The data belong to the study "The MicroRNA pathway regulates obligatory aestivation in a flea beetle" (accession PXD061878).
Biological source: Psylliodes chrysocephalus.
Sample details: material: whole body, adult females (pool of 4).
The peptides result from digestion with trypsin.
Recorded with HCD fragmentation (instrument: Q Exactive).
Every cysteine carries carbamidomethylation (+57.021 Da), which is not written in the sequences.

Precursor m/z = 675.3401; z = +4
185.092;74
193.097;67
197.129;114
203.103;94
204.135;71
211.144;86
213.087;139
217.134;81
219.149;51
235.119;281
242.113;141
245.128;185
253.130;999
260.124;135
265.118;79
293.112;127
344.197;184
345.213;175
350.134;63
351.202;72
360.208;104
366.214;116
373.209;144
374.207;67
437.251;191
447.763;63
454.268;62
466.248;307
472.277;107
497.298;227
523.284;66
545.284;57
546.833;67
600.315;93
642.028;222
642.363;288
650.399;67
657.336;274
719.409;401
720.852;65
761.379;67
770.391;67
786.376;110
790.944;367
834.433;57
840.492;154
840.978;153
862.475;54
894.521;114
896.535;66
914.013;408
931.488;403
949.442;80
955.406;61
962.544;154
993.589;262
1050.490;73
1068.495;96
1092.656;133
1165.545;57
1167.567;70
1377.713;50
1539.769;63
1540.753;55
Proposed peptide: TTGIVLDSGDGVSHTVPIYEGYALPH (confidence 0.99)
Modified residues: none
Chemical formula: C121H184N30O40
Theoretical neutral mass: 2697.3286 Da
Error: +1.0 ppm
Bond coverage: 13 of 25
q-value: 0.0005
Cleavage: one end was not made by the enzyme
Peak assignments: b2-18 (185.092), b2 (203.103), y2-18 (235.119), b3-18 (242.113), y2 (253.130), b3 (260.124), a4 (345.213), YEG internal (350.134), y3 (366.214), b4 (373.209), PIY internal (374.207), y4 (437.251), b5-18 (454.268), b5 (472.277), y5 (600.315), y6 (657.336), b15^2 (720.852), b16-18^2 (761.379), b16^2 (770.391), y7 (786.376), y8 (949.442), b16 (1539.769)